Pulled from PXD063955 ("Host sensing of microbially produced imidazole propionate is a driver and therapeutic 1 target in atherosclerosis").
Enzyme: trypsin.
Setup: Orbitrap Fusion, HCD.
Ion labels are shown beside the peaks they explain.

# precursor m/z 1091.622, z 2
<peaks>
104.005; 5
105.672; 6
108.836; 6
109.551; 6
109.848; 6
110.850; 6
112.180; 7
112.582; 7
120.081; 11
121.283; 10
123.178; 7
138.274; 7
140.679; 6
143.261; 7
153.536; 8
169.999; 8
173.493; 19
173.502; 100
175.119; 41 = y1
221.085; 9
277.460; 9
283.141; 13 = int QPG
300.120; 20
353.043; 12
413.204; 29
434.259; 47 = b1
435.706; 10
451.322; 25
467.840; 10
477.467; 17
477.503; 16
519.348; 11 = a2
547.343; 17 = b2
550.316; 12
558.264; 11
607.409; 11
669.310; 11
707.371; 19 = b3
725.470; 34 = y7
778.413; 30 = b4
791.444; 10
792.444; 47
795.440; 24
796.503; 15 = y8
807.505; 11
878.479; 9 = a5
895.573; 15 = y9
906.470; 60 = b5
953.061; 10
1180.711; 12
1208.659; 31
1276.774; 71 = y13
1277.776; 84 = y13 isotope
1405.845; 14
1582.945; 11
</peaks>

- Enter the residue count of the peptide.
  The peptide has 18 residues.

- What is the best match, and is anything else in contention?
  (+304.21)-ELC(+57.02)AQPGQVVAPGALLVR, 0.99

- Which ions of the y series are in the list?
  y1, y7, y8, y9 and y13.

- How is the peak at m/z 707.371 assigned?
  m/z 707.371 = b3; the first 3 residues (ELC), charge 1+.

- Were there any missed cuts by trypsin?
  It has none.

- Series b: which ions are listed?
  b1, b2, b3, b4 and b5.